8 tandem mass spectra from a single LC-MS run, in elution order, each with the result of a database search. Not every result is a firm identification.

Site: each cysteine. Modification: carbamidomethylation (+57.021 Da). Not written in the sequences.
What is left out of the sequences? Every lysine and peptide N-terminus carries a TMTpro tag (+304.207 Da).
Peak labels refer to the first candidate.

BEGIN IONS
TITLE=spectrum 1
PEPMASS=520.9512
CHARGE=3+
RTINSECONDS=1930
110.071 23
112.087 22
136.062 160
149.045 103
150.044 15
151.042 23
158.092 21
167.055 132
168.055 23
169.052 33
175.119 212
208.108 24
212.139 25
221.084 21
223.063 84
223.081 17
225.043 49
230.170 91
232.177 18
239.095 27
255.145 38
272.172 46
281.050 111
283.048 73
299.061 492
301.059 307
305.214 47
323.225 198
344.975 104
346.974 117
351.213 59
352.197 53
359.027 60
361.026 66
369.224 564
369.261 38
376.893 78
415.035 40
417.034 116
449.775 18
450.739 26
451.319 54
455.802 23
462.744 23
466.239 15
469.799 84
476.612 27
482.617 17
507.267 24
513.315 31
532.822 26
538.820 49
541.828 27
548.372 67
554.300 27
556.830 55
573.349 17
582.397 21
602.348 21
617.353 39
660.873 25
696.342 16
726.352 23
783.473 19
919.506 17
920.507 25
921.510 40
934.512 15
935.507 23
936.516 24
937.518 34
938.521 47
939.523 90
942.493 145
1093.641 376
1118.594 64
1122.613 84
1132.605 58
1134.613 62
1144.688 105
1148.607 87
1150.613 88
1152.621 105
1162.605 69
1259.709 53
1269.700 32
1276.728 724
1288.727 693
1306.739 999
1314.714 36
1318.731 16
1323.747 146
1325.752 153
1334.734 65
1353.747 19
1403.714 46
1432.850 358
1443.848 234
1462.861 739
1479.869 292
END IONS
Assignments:
175.12 y1
272.17 y2
369.22 y3
369.26 b1(2+)
469.80 b3(2+)
513.32 b4(2+)
158.09 y1-NH3
255.15 y2-NH3
351.21 y3-H2O
352.20 y3-NH3
726.35 y7-H3PO4
112.09 Imm-R-NH3
305.21 cleaved tag
Candidates:
1. KSNSS(ph)PPR (prob. 95%)
Precursor mass error: -0.0 ppm
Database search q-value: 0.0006
Measured neutral mass: 1559.832 Da
Residues the ladder does not order: S2-N3

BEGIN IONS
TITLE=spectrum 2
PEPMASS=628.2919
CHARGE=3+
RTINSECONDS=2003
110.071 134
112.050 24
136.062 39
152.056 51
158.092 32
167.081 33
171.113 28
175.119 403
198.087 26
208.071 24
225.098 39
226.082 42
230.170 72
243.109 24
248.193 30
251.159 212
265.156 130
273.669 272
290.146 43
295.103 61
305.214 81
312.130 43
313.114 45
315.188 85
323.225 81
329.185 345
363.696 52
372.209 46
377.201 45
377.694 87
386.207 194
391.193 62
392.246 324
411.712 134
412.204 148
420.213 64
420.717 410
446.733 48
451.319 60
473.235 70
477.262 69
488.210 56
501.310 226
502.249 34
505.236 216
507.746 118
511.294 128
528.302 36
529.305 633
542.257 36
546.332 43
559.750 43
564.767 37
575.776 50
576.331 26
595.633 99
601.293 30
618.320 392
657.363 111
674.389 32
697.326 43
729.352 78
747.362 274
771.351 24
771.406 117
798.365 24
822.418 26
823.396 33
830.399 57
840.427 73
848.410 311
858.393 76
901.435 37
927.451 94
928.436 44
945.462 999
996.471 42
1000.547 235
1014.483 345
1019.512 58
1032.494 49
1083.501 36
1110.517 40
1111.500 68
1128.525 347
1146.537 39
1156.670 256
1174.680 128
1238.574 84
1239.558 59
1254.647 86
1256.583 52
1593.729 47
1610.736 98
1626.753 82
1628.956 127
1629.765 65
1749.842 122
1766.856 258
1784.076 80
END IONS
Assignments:
175.12 y1
290.15 y2
391.19 y3
505.24 y4
618.32 y5
747.36 y6
848.41 y7
945.46 y8
473.24 y8(2+)
392.25 b1
529.31 b2
265.16 b2(2+)
657.36 b3
329.19 b3(2+)
771.41 b4
386.21 b4(2+)
1593.73 b11
158.09 y1-NH3
488.21 y4-NH3
601.29 y5-NH3
729.35 y6-H2O
830.40 y7-H2O
927.45 y8-H2O
928.44 y8-NH3
1014.48 y9-H3PO4
507.75 y9-H3PO4(2+)
1128.53 y10-H3PO4
564.77 y10-H3PO4(2+)
1256.58 y11-H3PO4
697.33 y12-H3PO4(2+)
511.29 b2-H2O
377.20 b4-H2O(2+)
377.69 b4-NH3(2+)
840.43 b5-H3PO4
420.72 b5-H3PO4(2+)
559.75 b7-H2O(2+)
501.31 a2
595.63 p-H3PO4(3+)
243.11 internal QN
110.07 Imm-H
305.21 cleaved tag
Candidates:
1. SHQNS(ph)PTELNTDR (prob. 99%)
Precursor mass error: -0.2 ppm
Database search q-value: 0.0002
Measured neutral mass: 1881.854 Da
Residues the ladder does not order: none

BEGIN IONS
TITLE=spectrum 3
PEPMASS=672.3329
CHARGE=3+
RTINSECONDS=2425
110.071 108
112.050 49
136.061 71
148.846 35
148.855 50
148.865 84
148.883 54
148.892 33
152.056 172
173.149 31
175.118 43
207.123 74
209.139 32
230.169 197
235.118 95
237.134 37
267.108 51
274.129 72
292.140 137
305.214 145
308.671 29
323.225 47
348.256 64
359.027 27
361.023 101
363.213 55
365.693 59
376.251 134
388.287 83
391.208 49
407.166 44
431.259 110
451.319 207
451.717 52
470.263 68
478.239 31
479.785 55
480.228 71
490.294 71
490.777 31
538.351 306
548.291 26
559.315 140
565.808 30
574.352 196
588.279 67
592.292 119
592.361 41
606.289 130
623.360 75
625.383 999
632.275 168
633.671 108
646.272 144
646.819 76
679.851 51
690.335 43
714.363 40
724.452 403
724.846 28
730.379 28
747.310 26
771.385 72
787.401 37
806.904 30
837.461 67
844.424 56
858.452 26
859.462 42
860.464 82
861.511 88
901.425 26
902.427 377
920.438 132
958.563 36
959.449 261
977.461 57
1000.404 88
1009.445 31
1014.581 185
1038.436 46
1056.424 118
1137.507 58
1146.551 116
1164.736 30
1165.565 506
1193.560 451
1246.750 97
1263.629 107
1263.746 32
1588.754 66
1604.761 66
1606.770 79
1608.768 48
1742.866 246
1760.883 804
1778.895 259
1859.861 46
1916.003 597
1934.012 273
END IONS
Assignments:
451.32 y1
538.35 y2
625.38 y3
724.45 y4
861.51 y5
431.26 y5(2+)
958.56 y6
479.79 y6(2+)
565.81 y8(2+)
679.85 y12(2+)
376.25 b1
490.29 b2
1000.40 b8
646.27 b11(2+)
714.36 y13-H3PO4(2+)
771.39 y14-H3PO4(2+)
559.32 b3-H3PO4
730.38 b6-H3PO4
787.40 b7-H3PO4
902.43 b8-H3PO4
959.45 b9-H3PO4
1193.56 b11-H3PO4
646.82 b12-H3PO4(2+)
690.34 b13-H3PO4(2+)
348.26 a1
292.14 internal GPH
391.21 internal GPHV
407.17 internal DGPH
110.07 Imm-H
305.21 cleaved tag
Candidates:
1. ANS(ph)GGGGDGPHVSSK (prob. 99%)
Precursor mass error: +0.1 ppm
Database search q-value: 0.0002
Measured neutral mass: 2013.977 Da
Residues the ladder does not order: none

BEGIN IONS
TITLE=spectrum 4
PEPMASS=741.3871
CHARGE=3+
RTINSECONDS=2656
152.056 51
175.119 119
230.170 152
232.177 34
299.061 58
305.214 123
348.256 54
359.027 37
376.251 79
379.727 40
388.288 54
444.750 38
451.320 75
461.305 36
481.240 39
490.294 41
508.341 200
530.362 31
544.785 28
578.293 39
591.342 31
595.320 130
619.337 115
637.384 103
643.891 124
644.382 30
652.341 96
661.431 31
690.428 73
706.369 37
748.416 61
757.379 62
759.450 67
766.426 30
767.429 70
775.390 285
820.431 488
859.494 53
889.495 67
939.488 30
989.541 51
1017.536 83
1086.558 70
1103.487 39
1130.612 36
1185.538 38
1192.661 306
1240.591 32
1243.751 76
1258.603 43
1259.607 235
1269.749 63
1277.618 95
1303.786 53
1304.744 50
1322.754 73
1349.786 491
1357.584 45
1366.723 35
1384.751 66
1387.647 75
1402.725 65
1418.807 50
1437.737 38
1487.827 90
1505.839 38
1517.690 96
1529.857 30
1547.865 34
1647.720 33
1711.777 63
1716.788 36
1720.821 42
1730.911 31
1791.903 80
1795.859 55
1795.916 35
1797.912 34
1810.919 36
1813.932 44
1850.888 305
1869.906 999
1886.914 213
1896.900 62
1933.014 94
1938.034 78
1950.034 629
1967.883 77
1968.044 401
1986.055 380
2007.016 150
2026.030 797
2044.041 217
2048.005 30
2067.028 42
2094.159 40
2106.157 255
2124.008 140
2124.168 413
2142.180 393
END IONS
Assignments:
175.12 y1
595.32 y5
652.34 y6
820.43 y8
1349.79 y10
376.25 b1
490.29 b2
619.34 b3
706.37 b4
1402.73 b7
481.24 y4-NH3
578.29 y5-NH3
1418.81 y11-H3PO4
1505.84 y12-H3PO4
775.39 b5-H3PO4
1304.74 b7-H3PO4
1529.86 b10-H3PO4
348.26 a1
591.34 a3
305.21 cleaved tag
Candidates:
1. ANESS(ph)PKPAGPPPER (prob. 98%)
Precursor mass error: +0.2 ppm
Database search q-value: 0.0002
Measured neutral mass: 2221.139 Da
Residues the ladder does not order: P6-K7, P8-A9, P11-E14

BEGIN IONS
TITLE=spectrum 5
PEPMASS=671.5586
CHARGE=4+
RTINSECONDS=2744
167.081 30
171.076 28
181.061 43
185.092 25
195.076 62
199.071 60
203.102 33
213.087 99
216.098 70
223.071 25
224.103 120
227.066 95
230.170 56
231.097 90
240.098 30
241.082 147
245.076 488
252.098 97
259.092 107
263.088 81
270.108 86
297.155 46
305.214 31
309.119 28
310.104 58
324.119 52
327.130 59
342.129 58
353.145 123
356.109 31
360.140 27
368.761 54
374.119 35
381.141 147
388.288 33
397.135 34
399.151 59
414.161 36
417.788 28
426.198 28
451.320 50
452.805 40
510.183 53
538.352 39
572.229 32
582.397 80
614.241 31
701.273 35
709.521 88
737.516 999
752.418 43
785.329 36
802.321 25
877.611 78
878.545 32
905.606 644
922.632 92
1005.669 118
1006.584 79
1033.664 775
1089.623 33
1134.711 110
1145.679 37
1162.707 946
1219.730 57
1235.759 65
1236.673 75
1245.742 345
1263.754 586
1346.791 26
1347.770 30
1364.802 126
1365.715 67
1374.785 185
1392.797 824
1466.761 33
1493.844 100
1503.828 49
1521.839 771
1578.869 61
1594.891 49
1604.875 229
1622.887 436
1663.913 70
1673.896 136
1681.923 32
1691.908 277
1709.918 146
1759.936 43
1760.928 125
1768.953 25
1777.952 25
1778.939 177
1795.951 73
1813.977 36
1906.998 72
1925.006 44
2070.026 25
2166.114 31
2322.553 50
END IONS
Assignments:
263.09 y2
737.52 b1
417.79 b2(2+)
905.61 b3
1033.66 b4
1162.71 b5
1263.75 b6
1392.80 b7
1521.84 b8
1622.89 b9
1709.92 b10
1925.01 b12
245.08 y2-H2O
374.12 y3-H2O
1145.68 b5-NH3
1245.74 b6-H2O
1374.79 b7-H2O
1503.83 b8-H2O
752.42 b8-H2O(2+)
1604.88 b9-H2O
1691.91 b10-H2O
1778.94 b11-H2O
1907.00 b12-H2O
709.52 a1
877.61 a3
1005.67 a4
1134.71 a5
1235.76 a6
1364.80 a7
1493.84 a8
1594.89 a9
1681.92 a10
203.10 internal ET-CO
213.09 internal ET-H2O
216.10 internal SQ
231.10 internal ET
241.08 internal EE-H2O
259.09 internal EE
297.16 internal PAQ
342.13 internal ETE-H2O
360.14 internal ETE
426.20 internal PAQE
305.21 cleaved tag
Candidates:
1. KPAQETEETSSQES(ph)AEED (prob. 70%)
2. KPAQETEETSS(ph)QESAEED (prob. 20%)
Same sequence; the site is what is uncertain.
Measured neutral mass: 2682.205 Da

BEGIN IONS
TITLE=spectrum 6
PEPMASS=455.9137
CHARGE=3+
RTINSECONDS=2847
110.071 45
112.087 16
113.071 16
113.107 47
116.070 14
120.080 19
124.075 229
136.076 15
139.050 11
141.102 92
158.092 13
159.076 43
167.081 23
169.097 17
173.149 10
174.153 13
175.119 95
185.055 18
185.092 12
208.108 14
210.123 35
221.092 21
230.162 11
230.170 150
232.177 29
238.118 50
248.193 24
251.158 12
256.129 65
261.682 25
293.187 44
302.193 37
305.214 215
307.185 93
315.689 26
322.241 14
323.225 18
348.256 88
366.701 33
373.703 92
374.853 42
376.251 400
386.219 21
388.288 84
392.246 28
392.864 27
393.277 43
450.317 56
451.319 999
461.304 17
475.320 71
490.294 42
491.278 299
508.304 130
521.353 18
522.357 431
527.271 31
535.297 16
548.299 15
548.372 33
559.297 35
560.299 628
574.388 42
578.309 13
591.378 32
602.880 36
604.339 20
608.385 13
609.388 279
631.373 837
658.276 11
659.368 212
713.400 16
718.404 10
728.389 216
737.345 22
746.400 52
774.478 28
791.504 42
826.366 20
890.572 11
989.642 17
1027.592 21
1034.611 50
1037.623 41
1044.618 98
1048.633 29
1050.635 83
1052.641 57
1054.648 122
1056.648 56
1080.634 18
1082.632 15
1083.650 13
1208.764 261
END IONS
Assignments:
451.32 y1
522.36 y2
261.68 y2(2+)
609.39 y3
376.25 b1
491.28 b2
658.28 b3
591.38 y3-H2O
560.30 b3-H3PO4
659.37 b4-H3PO4
746.40 b5-H3PO4
826.37 b5-H2O
348.26 a1
159.08 internal SA
305.21 cleaved tag
Candidates:
1. ADS(ph)VSAK (prob. 99%)
Precursor mass error: -0.4 ppm
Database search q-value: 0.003
Measured neutral mass: 1364.719 Da
Residues the ladder does not order: none

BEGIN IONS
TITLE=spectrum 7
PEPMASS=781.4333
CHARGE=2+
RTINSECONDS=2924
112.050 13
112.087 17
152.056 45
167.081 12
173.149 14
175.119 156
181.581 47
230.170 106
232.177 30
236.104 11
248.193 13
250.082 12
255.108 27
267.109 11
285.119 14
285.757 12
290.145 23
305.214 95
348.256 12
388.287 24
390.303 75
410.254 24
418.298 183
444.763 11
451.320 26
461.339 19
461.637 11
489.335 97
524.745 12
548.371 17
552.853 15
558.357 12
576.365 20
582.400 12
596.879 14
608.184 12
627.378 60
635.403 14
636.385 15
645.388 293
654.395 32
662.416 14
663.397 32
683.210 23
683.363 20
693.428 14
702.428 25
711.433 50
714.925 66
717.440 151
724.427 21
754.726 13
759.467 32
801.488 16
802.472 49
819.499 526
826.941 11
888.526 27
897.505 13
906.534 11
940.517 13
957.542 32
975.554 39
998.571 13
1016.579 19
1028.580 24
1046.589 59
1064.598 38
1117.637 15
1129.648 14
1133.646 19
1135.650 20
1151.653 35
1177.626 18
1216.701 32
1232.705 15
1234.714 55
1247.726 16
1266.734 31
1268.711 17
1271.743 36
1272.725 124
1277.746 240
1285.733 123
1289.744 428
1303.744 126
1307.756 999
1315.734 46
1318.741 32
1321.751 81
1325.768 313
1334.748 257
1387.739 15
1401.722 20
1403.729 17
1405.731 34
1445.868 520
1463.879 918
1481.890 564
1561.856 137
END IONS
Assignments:
175.12 y1
290.15 y2
819.50 y4
410.25 y4(2+)
418.30 b1
489.34 b2
576.37 b3
1272.73 b6
1387.74 b7
801.49 y4-H2O
802.47 y4-NH3
888.53 y5-H3PO4
444.76 y5-H3PO4(2+)
975.55 y6-H3PO4
1046.59 y7-H3PO4
558.36 b3-H2O
645.39 b4-H3PO4
390.30 a1
461.34 a2
548.37 a3
1561.86 p
112.09 Imm-R-NH3
305.21 cleaved tag
Candidates:
1. LASS(ph)PKDR (prob. 98%)
Precursor mass error: -0.1 ppm
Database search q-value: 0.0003
Measured neutral mass: 1560.852 Da
Residues the ladder does not order: P5-K6

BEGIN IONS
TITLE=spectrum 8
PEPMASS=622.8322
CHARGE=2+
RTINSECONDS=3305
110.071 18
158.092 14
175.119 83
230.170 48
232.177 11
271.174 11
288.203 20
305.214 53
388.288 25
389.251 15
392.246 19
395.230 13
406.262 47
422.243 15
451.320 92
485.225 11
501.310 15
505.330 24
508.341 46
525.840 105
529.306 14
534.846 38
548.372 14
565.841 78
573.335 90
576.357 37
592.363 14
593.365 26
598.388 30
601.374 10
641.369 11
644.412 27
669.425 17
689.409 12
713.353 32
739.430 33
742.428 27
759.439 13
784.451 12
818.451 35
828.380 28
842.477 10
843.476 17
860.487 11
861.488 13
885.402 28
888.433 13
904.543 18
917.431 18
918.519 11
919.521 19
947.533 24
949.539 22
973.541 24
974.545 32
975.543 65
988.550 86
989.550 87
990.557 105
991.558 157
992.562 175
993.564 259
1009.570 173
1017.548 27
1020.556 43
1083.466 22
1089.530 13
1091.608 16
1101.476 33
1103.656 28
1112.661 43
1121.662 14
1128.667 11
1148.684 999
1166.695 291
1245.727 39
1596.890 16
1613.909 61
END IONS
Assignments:
175.12 y1
288.20 y2
389.25 y3
573.34 y5
406.26 b1
505.33 b2
158.09 y1-NH3
271.17 y2-NH3
305.21 cleaved tag
Candidates:
1. TVS(ph)PSTIR (prob. 65%)
2. TVSPS(ph)TIR (prob. 25%)
Same sequence; the site is what is uncertain.
Measured neutral mass: 1243.650 Da

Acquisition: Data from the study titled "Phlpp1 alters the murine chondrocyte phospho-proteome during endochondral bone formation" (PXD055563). Source species: Mus musculus. Experimental condition: material: chondrocytes; extract: phosphopeptide enriched (Fe-NTA); fraction: 04. Digestion was done with trypsin. Run on Orbitrap Fusion Lumos.